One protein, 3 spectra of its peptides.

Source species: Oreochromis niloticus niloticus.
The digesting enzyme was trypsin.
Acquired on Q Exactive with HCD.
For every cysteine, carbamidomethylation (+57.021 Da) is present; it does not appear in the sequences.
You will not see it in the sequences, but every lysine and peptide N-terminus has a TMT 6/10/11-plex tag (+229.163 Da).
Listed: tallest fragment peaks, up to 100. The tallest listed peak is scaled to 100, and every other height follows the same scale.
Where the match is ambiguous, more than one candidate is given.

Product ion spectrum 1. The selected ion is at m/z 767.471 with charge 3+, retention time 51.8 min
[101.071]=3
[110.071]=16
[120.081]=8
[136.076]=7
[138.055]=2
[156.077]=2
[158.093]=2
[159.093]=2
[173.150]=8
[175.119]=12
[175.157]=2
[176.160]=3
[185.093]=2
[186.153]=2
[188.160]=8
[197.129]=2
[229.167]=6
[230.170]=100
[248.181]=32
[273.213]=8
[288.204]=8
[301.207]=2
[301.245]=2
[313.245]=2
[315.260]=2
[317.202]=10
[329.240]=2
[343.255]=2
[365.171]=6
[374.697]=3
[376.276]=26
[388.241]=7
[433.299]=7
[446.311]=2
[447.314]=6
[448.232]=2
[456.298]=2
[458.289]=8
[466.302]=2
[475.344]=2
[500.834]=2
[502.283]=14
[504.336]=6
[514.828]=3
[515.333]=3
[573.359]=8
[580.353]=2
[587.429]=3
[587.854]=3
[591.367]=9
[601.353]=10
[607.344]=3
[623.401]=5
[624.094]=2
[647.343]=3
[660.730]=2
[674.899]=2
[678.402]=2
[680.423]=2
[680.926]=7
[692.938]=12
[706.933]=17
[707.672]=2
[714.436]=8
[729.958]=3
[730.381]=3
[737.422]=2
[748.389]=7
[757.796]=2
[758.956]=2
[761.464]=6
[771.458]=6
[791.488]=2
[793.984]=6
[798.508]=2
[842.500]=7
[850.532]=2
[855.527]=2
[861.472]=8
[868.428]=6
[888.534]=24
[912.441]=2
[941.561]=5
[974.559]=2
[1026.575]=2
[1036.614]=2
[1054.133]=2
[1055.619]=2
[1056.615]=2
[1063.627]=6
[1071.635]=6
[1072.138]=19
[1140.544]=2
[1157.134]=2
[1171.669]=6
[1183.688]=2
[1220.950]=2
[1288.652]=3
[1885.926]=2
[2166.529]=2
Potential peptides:
1. SANVLGAVNKPLSSAGK (confident, 99%)
Annotation:
230.170 intact tag
376.276 y1
888.534 y7
706.933 b10 2+
502.283 b3
317.202 b1
601.353 b4
591.367 y4
714.436 b5
573.359 y4-H2O
388.241 b2
842.500 b7
433.299 y2
761.464 precursor-H2O 3+
793.984 y12 2+
771.458 b6
504.336 y3
623.401 y8 2+
941.561 b8
729.958 y10 2+
1056.615 b9 isotope
678.402 y5
680.423 y9 2+
1055.619 b9
791.488 y6
850.532 y13 2+
855.527 b13 2+

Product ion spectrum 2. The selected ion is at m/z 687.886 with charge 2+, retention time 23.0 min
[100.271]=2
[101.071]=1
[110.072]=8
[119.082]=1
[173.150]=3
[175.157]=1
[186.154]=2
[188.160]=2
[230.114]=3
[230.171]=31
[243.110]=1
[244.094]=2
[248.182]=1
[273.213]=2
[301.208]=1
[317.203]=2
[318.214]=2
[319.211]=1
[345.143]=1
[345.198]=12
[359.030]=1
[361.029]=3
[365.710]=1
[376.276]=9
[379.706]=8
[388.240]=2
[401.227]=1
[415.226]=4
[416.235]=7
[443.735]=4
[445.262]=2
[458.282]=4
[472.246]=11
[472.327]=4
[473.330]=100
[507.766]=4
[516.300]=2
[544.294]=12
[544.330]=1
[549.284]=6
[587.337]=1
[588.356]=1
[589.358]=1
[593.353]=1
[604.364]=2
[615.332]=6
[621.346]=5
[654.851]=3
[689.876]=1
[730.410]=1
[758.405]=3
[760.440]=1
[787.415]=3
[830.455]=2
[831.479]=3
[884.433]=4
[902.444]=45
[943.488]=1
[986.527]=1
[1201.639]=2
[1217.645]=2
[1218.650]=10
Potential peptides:
1. DAQAATDPK (confident, 99%)
Annotation:
473.330 y2
902.444 b7
230.171 intact tag
544.294 b3
345.198 b1
376.276 y1
416.235 b2
615.332 b4
884.433 b7-H2O
787.415 b6
831.479 y6
317.203 a1
388.240 a2
516.300 a3
587.337 a4
101.071 imm(Q)
760.440 y5
588.356 y3

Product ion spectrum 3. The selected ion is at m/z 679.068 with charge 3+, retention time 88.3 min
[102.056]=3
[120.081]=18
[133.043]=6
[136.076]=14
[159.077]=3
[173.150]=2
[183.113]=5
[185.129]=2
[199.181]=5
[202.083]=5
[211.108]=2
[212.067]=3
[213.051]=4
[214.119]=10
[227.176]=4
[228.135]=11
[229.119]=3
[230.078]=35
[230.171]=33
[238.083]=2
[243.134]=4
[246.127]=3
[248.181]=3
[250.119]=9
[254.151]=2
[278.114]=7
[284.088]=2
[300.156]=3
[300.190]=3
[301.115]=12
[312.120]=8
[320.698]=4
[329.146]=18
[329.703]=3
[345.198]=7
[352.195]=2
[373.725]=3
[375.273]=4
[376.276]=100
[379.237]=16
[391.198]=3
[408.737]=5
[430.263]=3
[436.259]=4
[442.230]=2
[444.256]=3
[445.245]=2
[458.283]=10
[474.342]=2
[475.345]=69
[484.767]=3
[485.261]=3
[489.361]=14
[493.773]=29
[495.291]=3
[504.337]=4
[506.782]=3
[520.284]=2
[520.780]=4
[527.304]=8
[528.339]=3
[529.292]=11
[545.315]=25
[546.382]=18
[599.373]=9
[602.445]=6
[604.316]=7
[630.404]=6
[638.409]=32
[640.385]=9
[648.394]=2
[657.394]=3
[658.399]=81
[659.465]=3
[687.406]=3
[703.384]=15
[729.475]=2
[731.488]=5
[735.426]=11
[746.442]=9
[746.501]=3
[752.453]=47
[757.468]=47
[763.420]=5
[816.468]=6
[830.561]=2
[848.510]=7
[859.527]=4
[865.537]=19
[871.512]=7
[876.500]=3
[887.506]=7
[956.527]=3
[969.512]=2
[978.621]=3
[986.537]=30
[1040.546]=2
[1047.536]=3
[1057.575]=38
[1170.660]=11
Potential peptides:
1. DLSLVNDALLNYVK (confident, 99%)
Annotation:
376.276 y1
658.399 b4
475.345 y2
757.468 b5
752.453 y4
1057.575 b8
230.078 internal-ND
230.171 intact tag
638.409 y3
986.537 b7
545.315 b3
865.537 y5
329.146 internal-VND
136.076 imm(Y)
301.115 internal-NDA
1170.660 b9
228.135 internal-LN
735.426 y4-NH3
458.283 b2
214.119 internal-VN
640.385 b4-H2O
250.119 internal-NY-CO
527.304 b3-H2O
848.510 y5-NH3
345.198 b1
871.512 b6
278.114 internal-NY
630.404 a4
199.181 internal-LL-CO
202.083 internal-ND-CO
227.176 internal-LL
978.621 y6
391.198 internal-LNY
300.156 internal-DAL
442.230 internal-LVND
185.129 internal-AL
729.475 a5
1040.546 b8-NH3
969.512 b7-NH3

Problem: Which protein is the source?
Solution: PDS5 cohesin associated factor B (PDS5B, I3K476).

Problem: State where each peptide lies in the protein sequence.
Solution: DLSLVNDALLNYVK (381-394), DAQAATDPK (1052-1060), SANVLGAVNKPLSSAGK (1127-1143).

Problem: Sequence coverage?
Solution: 40 out of 1409 residues (3%).